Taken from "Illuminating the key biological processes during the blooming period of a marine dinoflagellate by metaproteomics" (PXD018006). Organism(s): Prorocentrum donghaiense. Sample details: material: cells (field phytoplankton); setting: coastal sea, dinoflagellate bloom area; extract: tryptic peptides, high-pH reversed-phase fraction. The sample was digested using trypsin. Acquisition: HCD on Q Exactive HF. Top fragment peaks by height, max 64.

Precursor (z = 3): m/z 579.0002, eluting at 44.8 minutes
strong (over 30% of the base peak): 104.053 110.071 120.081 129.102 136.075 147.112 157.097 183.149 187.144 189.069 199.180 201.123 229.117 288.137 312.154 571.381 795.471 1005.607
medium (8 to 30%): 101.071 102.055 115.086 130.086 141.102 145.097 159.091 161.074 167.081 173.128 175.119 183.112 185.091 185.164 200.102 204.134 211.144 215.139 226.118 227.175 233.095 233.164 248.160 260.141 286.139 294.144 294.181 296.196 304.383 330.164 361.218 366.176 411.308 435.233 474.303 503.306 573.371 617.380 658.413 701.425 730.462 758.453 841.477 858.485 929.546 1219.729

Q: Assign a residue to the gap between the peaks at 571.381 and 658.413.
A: The observed gap, 87.032, agrees with the residue mass of serine (S), 87.032.

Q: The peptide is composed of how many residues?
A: Peptide length = 16 residues.

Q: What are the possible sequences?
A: MGVEVTIPIHSPLLTK (confidence 0.99)

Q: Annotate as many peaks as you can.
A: [(102.055, "E immonium"), (104.053, "M immonium"), (110.071, "H immonium"), (129.102, "y(1)-H2O"), (130.086, "y(1)-NH3"), (147.112, "y(1)"), (161.074, "a(2)"), (189.069, "b(2)"), (248.160, "y(2)"), (260.141, "a(3)"), (286.139, "int(GVE)"), (288.137, "b(3)"), (312.154, "int(EVT-H2O)"), (330.164, "int(EVT)"), (435.233, "int(PIHS)"), (503.306, "y(9)++"), (571.381, "y(5)"), (658.413, "y(6)"), (795.471, "y(7)"), (1005.607, "y(9)"), (1219.729, "y(11)")]

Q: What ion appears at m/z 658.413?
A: The m/z 658.413 peak is y(6), meaning the last 6 residues (SPLLTK), charge 1+.